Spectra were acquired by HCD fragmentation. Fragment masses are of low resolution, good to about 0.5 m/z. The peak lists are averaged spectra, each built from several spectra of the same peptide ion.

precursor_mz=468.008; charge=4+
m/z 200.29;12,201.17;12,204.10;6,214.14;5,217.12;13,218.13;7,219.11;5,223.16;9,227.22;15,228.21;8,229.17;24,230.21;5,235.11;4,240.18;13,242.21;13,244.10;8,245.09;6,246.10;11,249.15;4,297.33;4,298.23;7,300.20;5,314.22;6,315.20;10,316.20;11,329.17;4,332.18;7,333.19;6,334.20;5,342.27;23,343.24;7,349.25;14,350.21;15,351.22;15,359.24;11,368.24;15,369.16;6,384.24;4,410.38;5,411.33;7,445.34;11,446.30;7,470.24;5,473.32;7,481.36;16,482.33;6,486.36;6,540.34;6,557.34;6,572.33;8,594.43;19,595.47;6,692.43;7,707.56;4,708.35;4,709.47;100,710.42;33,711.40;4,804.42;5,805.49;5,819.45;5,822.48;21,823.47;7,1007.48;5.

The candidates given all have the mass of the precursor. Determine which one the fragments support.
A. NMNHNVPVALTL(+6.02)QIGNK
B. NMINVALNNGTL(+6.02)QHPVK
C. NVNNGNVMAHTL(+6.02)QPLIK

NMINVALNNGTL(+6.02)QHPVK, labeled B.

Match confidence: firm
Interpreted peaks: y10^2 (557.34) | b3 (359.24) | b4 (473.32) | b5 (572.33) | y6-H2O (709.47) | b3-NH3 (342.27) | a4 (445.34) | y2-NH3 or b2-NH3 (229.17) | b2 or y2 (246.10) | y6-H2O isotope (710.42)